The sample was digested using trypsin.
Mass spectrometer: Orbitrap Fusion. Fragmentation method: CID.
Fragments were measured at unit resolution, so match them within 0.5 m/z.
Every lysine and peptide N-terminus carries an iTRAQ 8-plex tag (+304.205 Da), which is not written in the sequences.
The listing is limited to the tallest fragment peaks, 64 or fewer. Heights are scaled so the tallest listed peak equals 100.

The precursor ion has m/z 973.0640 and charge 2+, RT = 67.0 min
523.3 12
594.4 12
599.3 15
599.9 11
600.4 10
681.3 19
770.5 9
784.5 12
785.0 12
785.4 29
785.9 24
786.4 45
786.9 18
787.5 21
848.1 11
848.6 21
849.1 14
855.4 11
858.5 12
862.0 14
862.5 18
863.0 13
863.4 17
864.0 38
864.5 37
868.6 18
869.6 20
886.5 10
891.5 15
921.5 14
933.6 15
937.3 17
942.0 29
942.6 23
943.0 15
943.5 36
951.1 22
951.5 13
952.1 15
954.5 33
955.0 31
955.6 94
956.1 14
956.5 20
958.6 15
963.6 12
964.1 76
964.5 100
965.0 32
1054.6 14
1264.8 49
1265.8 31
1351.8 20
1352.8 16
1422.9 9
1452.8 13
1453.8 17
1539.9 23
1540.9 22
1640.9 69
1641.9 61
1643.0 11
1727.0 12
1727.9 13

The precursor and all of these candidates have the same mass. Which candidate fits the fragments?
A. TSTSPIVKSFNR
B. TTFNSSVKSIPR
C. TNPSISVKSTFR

A, namely TSTSPIVKSFNR. The number of matched b and y ions is 13 for A, 5 for B and 4 for C.

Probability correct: 99%
Peaks accounted for: 523.3 [y4], 594.4 [b3], 681.3 [b4], 770.5 [y11(2+)], 891.5 [b6], 955.6 [y5], 964.5 [precursor-H2O(2+)], 1054.6 [y6], 1264.8 [y8], 1265.8 [y8+i], 1351.8 [y9], 1352.8 [y9+i], 1422.9 [b8], 1452.8 [y10], 1539.9 [y11], 1540.9 [y11+i]